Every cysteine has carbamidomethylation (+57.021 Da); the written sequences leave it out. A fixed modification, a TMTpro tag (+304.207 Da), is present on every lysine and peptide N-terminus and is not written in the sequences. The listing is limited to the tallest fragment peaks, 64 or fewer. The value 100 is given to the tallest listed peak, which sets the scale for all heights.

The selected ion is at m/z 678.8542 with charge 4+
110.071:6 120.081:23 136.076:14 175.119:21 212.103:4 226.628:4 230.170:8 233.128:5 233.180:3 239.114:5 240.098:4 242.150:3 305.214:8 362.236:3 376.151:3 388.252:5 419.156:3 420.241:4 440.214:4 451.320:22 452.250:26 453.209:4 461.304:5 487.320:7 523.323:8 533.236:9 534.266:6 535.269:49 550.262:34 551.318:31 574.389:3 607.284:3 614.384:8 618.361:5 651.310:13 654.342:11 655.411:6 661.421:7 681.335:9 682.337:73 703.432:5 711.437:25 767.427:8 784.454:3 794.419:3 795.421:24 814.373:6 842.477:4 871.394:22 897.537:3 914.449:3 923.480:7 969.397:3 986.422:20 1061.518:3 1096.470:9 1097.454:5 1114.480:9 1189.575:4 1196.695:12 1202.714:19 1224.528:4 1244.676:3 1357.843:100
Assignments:
mz,ion
110.071,immonium H
120.081,immonium F
136.076,immonium Y
212.103,internal-PGG
305.214,intact tag
440.214,internal-PGGID
451.320,y1
452.250,b1
453.209,internal-DVHT
487.320,b2-CH4SO
523.323,a2
551.318,b2
614.384,y2
618.361,b3-CH4SO
711.437,y3
842.477,y4
Best candidate: M[Oxidation]VMPGGIDVHTHFQMPYK (90%)
Modifications: oxidation on M1
Theoretical neutral mass: 2711.3883 Da
Intensity explained: 26%
Bond coverage: 6 of 17
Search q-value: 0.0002
Measured neutral mass: 2711.388 Da
Residues whose order the peaks leave open: M3-Q14

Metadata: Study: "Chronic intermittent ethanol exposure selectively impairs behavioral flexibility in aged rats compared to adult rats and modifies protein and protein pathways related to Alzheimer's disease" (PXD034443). Organism of origin: Rattus norvegicus. The sample: material: hippocampus; time: young adult (8 weeks old at start); tmt mix: ethanol gavage and water gavage rats; fraction: 11. Peptides were generated by digestion with trypsin. The data come from Q Exactive HF.